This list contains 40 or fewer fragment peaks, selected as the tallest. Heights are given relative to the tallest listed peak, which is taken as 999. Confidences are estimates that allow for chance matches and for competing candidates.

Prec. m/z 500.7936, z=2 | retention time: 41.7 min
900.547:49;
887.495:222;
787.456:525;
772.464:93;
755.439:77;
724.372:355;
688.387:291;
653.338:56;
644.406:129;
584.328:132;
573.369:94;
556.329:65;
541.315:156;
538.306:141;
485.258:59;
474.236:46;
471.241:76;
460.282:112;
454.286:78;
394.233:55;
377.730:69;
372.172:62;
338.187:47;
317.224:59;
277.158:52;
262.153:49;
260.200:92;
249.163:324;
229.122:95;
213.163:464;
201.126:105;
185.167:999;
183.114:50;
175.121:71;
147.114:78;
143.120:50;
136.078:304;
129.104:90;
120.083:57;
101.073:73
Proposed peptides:
1. IDQALAELK 99%
Mods: none; Calculated monoisotopic mass: 999.5601 Da; Precursor error: +12.6 ppm; Intensity explained: 22%; Bonds covered: 7 of 8; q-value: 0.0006; From protein: Amino acid ABC transporter substrate-binding protein (RAK27_16340, A0AAW9JXA4); Organism: Carnobacterium maltaromaticum; Measured neutral mass: 999.573 Da
Assigned peaks:
900.547:49 ?;
887.495:222 y8;
787.456:525 ?;
772.464:93 y7;
755.439:77 y7-NH3;
724.372:355 ?;
688.387:291 ?;
653.338:56 ?;
644.406:129 y6;
584.328:132 ?;
573.369:94 y5;
556.329:65 ?;
541.315:156 ?;
538.306:141 ?;
485.258:59 ?;
474.236:46 ?;
471.241:76 ?;
460.282:112 y4;
454.286:78 ?;
394.233:55 ?;
377.730:69 y7-H2O++;
372.172:62 ?;
338.187:47 ?;
317.224:59 ?;
277.158:52 ?;
262.153:49 ?;
260.200:92 y2;
249.163:324 ?;
229.122:95 b2;
213.163:464 ?;
201.126:105 a2;
185.167:999 ?;
183.114:50 ?;
175.121:71 ?;
147.114:78 y1;
143.120:50 ?;
136.078:304 ?;
129.104:90 y1-H2O;
120.083:57 ?;
101.073:73 imm. Q
Probably co-isolated: VIVFSHLGK/2 at m/z 500.31, with b2 213.163, y3 317.224, y4 454.286, y5 541.315, y6 688.387, y7 787.456, y8 900.547

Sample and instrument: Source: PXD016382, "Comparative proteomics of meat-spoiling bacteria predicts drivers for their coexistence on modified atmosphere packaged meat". The sample: material: bacterial cells; medium: meat simulation medium; time: exponential growth phase. For digestion, trypsin was used. Instrument: Q Exactive HF-X (fragmentation by HCD).